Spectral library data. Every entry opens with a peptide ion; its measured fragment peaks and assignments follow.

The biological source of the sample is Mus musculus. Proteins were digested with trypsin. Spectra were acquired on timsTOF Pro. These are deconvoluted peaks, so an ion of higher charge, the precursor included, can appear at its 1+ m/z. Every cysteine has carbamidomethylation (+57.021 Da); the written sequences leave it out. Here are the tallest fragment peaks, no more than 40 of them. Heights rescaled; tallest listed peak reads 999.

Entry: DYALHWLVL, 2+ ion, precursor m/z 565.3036
251.103 204 a2
296.151 65 int(HW-CO)
322.185 172 int(ALH)
324.143 83 int(HW)
350.133 181 b3
436.225 342
457.259 62
463.217 82 b4
481.274 60
485.762 57
508.268 260 int(ALHW)
528.270 56
550.313 96 int(LHWL)
572.281 199 a5
589.328 66
593.355 276
600.276 516 b5
621.353 343
634.657 78
650.385 64
657.300 142
686.688 84
691.350 104
720.420 214
742.379 64
756.414 98
758.357 250 a6
768.342 81 b6-H2O
770.380 109
786.353 999 b6
804.435 66
851.509 219 y7
871.446 98 a7
899.440 843 b7
977.477 111
998.505 263 b8
1070.585 86
1129.617 446
1131.518 146
1202.661 85
Certainty: 0.99

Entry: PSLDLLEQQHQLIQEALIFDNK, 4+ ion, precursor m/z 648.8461
261.153 110 y2
312.154 95
376.181 186 y3
413.204 328 b4
498.289 195 a5
523.249 366 y4
526.284 328 b5
625.346 125
636.337 761 y5
749.419 361 y6
758.916 100
765.403 100
768.411 142 b7
772.413 999
781.374 113
821.441 90
822.437 99 b14++
885.495 448
984.567 97
985.568 127
1099.593 363
1161.586 167 b10
1196.646 228
1261.643 200 a11
1289.644 362 b11
1298.692 603
1374.734 223 a12
1384.702 123 b12-H2O
1402.729 681 b12
1456.717 108
1488.814 115
1517.814 186
1615.878 100
1645.880 114
1772.918 395 b15
1787.996 104
1894.953 127
2553.470 160
2590.393 100
3029.627 254
Certainty: 0.99